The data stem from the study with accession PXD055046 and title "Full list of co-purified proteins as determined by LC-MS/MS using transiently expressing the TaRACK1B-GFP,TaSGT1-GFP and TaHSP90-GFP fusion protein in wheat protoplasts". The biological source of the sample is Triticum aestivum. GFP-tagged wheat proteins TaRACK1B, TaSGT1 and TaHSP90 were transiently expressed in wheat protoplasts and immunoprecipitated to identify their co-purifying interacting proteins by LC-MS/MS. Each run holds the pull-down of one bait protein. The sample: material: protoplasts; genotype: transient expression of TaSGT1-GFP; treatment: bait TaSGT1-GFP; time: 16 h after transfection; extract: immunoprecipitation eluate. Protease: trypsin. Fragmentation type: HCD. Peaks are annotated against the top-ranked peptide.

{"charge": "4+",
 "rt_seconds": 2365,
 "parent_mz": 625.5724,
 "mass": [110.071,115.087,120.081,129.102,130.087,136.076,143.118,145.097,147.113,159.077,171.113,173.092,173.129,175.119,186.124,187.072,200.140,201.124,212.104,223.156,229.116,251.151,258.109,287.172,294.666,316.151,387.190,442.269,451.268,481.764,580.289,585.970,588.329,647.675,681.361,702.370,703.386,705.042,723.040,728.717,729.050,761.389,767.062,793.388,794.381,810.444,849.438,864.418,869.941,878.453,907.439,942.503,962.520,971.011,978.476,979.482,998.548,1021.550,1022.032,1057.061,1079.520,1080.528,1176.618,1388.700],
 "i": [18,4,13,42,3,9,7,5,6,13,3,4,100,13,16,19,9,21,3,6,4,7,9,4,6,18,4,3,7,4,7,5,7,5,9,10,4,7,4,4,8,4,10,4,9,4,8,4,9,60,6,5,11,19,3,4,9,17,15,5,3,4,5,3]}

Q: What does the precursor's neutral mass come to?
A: Evaluating 4 × (m/z − 1.00728) gives 2498.260 Da.

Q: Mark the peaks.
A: 110.071: immonium H, 120.081: immonium F, 136.076: immonium Y, 145.097: internal AT-CO, 159.077: internal TG, 173.092: internal AT, 173.129: a2, 175.119: y1, 186.124: internal GK, 187.072: internal DA, 201.124: b2, 212.104: internal PN, 258.109: internal DAA, 287.172: internal TGK, 294.666: y4++, 316.151: b3, 387.190: b4, 451.268: y3, 481.764: y7++, 580.289: internal PNRPD, 585.970: y14+++, 588.329: y4, 647.675: y16+++, 681.361: y17+++, 702.370: y5, 705.042: y18+++, 728.717: y19+++, 729.050: y19+++ M+1, 767.062: y20+++, 849.438: y6, 869.941: y14-NH3++, 878.453: y14++, 942.503: y15++, 962.520: y7, 971.011: y16++, 1057.061: y18++, 1176.618: y9, 1388.700: y11

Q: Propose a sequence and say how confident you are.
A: SLDAATGKPNRPDVDLFNHYLR [firm]

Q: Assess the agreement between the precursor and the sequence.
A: The expected m/z is 625.5739, making the error -2.4 ppm.